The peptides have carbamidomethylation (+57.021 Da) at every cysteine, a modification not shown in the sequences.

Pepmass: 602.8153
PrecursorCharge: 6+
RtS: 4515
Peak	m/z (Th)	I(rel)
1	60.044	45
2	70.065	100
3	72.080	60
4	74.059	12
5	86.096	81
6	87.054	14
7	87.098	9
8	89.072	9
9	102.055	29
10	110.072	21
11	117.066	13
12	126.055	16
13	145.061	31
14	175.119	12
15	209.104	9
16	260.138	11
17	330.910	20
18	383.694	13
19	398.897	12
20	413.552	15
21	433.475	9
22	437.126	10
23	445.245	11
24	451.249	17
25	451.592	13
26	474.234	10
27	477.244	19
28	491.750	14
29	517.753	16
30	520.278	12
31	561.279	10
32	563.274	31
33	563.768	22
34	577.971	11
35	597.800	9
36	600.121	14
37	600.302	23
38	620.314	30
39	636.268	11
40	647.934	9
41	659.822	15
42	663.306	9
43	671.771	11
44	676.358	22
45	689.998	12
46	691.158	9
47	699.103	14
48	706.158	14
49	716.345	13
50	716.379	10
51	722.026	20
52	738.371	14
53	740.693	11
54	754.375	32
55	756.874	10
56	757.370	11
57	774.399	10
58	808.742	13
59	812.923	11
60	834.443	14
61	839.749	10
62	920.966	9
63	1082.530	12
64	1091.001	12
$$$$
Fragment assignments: 60.044 a1+; 70.065 Imm-P; 72.080 Imm-V; 74.059 Imm-T; 86.096 Imm-L/I; 87.054 Imm-N; 87.098 Imm-L/I M+1; 102.055 Imm-E; 110.072 Imm-H; 117.066 a2+; 145.061 b2+; 175.119 y1+; 260.138 y4++; 413.552 b11+++; 451.249 b12+++; 563.274 b10++; 620.314 y5+; 676.358 b12++; 716.379 y6-NH3+; 812.923 y14++; 834.443 y7+; 920.966 b17-H2O++; 1082.530 y19++
Peptide: SGNTFRPEVHLLPPPSEELALNELVTLTCLAR and a potassium ion in place of a proton (+37.956 Da), position not fixed by the fragments (0.40)

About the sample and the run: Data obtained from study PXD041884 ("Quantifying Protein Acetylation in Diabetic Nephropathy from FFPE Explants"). The sample is from Homo sapiens. Digestion: trypsin. Fragment spectra were generated by CID and measured on 6550 iFunnel Q-TOF LC/MS.